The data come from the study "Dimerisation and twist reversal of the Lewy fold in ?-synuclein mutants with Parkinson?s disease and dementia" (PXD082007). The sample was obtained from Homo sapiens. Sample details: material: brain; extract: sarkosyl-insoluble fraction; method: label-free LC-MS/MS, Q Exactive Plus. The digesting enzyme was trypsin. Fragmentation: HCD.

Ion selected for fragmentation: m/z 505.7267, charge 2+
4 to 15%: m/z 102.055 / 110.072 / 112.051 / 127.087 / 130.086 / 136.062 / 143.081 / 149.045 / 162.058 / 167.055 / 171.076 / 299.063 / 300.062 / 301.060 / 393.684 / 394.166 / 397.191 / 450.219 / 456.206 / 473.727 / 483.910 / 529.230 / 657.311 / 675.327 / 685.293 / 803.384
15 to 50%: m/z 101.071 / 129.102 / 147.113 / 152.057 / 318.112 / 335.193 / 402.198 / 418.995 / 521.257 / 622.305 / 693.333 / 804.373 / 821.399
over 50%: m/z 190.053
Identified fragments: b1 190.053; y6 622.305; y1-H2O 129.102; y8 821.399; y8-NH3 804.373; y3 335.193; y1 147.113; y8-H2O++ 402.198; imm. Q 101.071; b2 318.112; y5 521.257; a1 162.058; y4 450.219; prec-CH4SO++ 473.727; y1-NH3 130.086; y8-H2O 803.384; y7-H2O 675.327
First choice: [+42.0106]-M[+15.9949]QATADSTK (prob. 99%)
Calculated mass: 1009.4386 Da; Mass error: +0.2 ppm; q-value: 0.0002; Source protein: Isoform RTN1-C of Reticulon-1 (RTN1, Q16799-3); Location: 1-9; Measured neutral mass: 1009.439 Da; Order not shown by the fragments: S7-T8